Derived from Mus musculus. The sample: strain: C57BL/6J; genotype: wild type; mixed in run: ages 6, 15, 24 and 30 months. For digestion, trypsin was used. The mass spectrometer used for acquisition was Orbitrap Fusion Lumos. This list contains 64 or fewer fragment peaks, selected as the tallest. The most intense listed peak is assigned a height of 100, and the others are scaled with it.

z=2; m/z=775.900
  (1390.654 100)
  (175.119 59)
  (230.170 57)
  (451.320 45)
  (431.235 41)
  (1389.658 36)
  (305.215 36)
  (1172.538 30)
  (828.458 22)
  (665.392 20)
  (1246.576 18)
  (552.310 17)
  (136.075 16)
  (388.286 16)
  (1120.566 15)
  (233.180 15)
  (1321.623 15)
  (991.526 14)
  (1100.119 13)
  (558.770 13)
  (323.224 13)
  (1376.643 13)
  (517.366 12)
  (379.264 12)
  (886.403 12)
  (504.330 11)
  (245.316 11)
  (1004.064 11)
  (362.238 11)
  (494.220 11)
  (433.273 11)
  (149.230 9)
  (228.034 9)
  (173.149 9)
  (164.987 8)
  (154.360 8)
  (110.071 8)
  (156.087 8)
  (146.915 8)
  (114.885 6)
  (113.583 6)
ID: [TMTpro]-GW[Trp->Kynurenin]LYYEAGQR
Confidence: 90%
Runners-up: none
Theoretical neutral mass: 1549.7850 Da
Explained intensity: 36%
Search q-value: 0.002
Organism: Mus musculus
Measured neutral mass: 1549.785 Da
What each peak is:
  175.119 y1
  431.235 y4
  305.215 intact tag
  1172.538 y9-NH3
  828.458 b4
  665.392 b3
  552.310 b2
  136.075 imm Y
  1120.566 b6
  991.526 b5
  886.403 y7
  362.238 b1